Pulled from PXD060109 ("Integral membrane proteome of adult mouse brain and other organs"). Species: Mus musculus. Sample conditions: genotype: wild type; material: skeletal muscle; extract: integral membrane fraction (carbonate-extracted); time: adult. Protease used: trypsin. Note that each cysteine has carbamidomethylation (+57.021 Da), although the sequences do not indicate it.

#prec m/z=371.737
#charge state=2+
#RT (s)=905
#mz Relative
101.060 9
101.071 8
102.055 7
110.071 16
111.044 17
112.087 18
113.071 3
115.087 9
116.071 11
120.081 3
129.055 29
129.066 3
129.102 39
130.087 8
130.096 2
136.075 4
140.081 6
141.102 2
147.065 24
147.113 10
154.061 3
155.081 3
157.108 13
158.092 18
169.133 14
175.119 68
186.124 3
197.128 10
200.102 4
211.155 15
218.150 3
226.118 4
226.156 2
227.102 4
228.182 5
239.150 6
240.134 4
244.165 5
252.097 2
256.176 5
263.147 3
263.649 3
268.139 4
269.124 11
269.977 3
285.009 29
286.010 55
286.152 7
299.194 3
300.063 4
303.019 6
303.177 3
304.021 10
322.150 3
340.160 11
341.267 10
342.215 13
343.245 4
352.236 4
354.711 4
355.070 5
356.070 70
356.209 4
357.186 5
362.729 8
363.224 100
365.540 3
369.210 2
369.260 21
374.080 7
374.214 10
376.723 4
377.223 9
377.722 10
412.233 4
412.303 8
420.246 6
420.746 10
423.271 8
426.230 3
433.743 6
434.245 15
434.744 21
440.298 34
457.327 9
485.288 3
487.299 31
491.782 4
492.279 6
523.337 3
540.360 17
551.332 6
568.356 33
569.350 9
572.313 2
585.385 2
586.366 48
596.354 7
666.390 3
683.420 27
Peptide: RVLAAGR
Certainty: 0.98
Modifications: none | Calculated mass: 741.4610 Da | Matched intensity: 41% | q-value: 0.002 | Specificity: one end was not made by the enzyme
Assignments:
| m/z | ion |
|---|---|
| 112.087 | Imm-R-17 |
| 157.108 | y1-18 |
| 158.092 | y1-17 |
| 175.119 | y1 |
| 200.102 | int. AAG |
| 228.182 | a2 |
| 239.150 | b2-17 |
| 256.176 | b2 |
| 286.152 | y3-17 |
| 303.177 | y3 |
| 341.267 | a3 |
| 352.236 | b3-17 |
| 357.186 | y4-17 |
| 362.729 | parent-18^2 |
| 363.224 | parent-17^2 |
| 369.260 | b3 |
| 374.214 | y4 |
| 412.303 | a4 |
| 423.271 | b4-17 |
| 440.298 | b4 |
| 487.299 | y5 |
| 540.360 | a6 |
| 551.332 | b6-17 |
| 568.356 | b6 |
| 586.366 | y6 |